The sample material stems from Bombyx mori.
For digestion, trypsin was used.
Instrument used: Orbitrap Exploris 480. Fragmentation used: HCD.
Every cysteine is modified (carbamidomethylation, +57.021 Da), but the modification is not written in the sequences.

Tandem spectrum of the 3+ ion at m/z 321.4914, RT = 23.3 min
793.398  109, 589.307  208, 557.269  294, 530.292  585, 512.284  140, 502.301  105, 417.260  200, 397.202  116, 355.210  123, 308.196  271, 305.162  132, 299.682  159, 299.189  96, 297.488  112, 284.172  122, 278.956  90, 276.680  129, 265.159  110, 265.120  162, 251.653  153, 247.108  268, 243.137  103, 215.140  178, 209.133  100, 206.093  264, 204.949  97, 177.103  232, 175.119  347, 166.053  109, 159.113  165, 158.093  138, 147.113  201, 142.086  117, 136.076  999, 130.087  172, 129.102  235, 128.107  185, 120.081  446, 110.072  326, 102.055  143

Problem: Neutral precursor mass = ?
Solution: A neutral mass of 961.452 Da follows from (m/z − 1.00728) × 3.

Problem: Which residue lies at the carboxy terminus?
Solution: Residue: lysine (K).

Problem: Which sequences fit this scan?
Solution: LEYSDAHK
Estimated probability: 0.99
Lower-ranked matches: n/a

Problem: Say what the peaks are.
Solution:
- 147.113: y1
- 284.172: y2
- 355.210: y3
- 557.269: y5
- 243.137: b2
- 129.102: y1-H2O
- 130.087: y1-NH3
- 215.140: a2
- 102.055: Imm-E
- 110.072: Imm-H
- 136.076: Imm-Y

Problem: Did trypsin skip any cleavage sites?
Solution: None were missed.

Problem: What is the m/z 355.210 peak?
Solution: m/z 355.210, ion y3, the last 3 residues (AHK), charge 1+.

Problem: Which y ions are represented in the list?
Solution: y1, y2, y3 and y5.